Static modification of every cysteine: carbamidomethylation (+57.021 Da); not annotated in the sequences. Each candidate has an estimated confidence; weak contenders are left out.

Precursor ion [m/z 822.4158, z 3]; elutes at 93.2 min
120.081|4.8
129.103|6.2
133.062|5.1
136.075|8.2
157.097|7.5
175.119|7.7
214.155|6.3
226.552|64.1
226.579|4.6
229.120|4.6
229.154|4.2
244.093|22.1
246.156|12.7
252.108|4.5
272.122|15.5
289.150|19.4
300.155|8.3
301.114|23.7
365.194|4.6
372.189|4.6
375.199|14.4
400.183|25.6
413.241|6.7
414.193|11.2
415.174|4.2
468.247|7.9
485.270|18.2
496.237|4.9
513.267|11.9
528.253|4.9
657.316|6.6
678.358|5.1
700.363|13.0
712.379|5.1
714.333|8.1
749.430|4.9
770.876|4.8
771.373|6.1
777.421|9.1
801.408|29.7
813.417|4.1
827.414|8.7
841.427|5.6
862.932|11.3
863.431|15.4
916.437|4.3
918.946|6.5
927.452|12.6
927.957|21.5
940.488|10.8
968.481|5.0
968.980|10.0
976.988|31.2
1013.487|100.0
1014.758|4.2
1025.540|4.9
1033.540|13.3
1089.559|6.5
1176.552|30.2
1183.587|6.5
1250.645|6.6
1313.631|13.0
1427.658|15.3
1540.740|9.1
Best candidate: VGDQIVEAILNHYPDTPIDEAR, probability 99%
Modifications: none
Elemental formula: C108H169N29O37
From protein: ABC transporter ATP-binding protein (CBS1_04825, A0ABX5QRT9)
Location: 112-133
Taxon: Fervidobacterium changbaicum
Measured neutral mass: 2464.226 Da
Stretches of unproven order: P17-D19
Peak annotations:
120.081|4.8 [?]
129.103|6.2 [a(2)]
133.062|5.1 [?]
136.075|8.2 [imm Y]
157.097|7.5 [b(2)]
175.119|7.7 [y(1)]
214.155|6.3 [?]
226.552|64.1 [?]
226.579|4.6 [?]
229.120|4.6 [internal VE]
229.154|4.2 [?]
244.093|22.1 [internal DQ]
246.156|12.7 [y(2)]
252.108|4.5 [internal NH]
272.122|15.5 [b(3)]
289.150|19.4 [?]
300.155|8.3 [internal VEA]
301.114|23.7 [internal GDQ]
365.194|4.6 [internal LNH]
372.189|4.6 [a(4)]
375.199|14.4 [y(3)]
400.183|25.6 [b(4)]
413.241|6.7 [internal IVEA]
414.193|11.2 [?]
415.174|4.2 [internal NHY]
468.247|7.9 [?]
485.270|18.2 [a(5)]
496.237|4.9 [b(5)-NH3]
513.267|11.9 [b(5)]
528.253|4.9 [internal LNHY]
657.316|6.6 [y(11)^2]
678.358|5.1 [?]
700.363|13.0 [y(6)]
712.379|5.1 [?]
714.333|8.1 [y(12)^2]
749.430|4.9 [?]
770.876|4.8 [y(13)^2]
771.373|6.1 [y(13)^2 iso1]
777.421|9.1 [?]
801.408|29.7 [y(7)]
813.417|4.1 [?]
827.414|8.7 [y(14)^2]
841.427|5.6 [?]
862.932|11.3 [y(15)^2]
863.431|15.4 [y(15)^2 iso1]
916.437|4.3 [y(8)]
918.946|6.5 [y(16)-NH3^2]
927.452|12.6 [y(16)^2]
927.957|21.5 [y(16)^2 iso1]
940.488|10.8 [?]
968.481|5.0 [y(17)-NH3^2]
968.980|10.0 [y(17)-NH3^2 iso1]
976.988|31.2 [y(17)^2]
1013.487|100.0 [y(9)]
1014.758|4.2 [?]
1025.540|4.9 [?]
1033.540|13.3 [y(18)^2]
1089.559|6.5 [?]
1176.552|30.2 [y(10)]
1183.587|6.5 [y(21)^2]
1250.645|6.6 [?]
1313.631|13.0 [?]
1427.658|15.3 [y(12)]
1540.740|9.1 [y(13)]

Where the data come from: The sample material stems from Fervidobacterium changbaicum. Digested with trypsin. These spectra were measured on Orbitrap Exploris 480.